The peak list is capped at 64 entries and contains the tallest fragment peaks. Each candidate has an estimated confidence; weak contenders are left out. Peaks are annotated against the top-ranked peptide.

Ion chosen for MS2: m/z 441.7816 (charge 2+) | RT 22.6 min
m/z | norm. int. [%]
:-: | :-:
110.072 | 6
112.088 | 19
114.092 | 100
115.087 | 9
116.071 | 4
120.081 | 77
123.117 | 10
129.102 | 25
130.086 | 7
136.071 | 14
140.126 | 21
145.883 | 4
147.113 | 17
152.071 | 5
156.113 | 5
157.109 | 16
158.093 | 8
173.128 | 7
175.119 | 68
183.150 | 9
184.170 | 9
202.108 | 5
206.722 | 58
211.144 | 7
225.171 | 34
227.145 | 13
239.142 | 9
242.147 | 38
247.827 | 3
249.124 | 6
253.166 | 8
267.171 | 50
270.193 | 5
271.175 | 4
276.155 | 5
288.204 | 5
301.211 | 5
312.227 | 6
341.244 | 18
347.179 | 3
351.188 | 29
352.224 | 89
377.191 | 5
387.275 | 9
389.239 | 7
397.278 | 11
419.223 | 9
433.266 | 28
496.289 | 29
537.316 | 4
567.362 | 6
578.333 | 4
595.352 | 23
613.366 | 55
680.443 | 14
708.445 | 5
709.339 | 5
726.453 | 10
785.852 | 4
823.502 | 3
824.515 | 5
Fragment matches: {"175.119": "y1 +R", "288.204": "y2 +I", "387.275": "y3 +V", "613.366": "y5 +PE", "726.453": "y6 +L", "270.193": "b2 +RL", "496.289": "b4 +PE", "595.352": "b5 +V", "708.445": "b6 +I", "157.109": "y1-H2O", "158.093": "y1-NH3", "271.175": "y2-NH3", "253.166": "b2-NH3", "578.333": "b5-NH3", "567.362": "a5", "680.443": "a6", "433.266": "precursor-NH3 2+", "112.088": "R-NH3 immonium"}
Candidate peptides:
1. RLPEVIR | 0.98
Modifications: none
Molecular formula: C39H71N13O10
Bond coverage: 5 of 6
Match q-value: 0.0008
From protein: Transcription factor E (tfe, Q8U3H5)
Organism: Pyrococcus furiosus

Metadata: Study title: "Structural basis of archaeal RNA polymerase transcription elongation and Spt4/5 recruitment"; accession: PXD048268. Species sampled: Pyrococcus furiosus. Sample details: material: His-tag affinity eluate from cell lysate; genotype: His-tagged rpoD (RNA polymerase subunit D); treatment: pulldown bait: His-tagged RNA polymerase; time: 12 hours growth; medium: half-strength SME with yeast extract, peptone, pyruvate; setting: 95 °C, anaerobic. The peptides result from digestion with trypsin. The measurements were made on Q Exactive HF.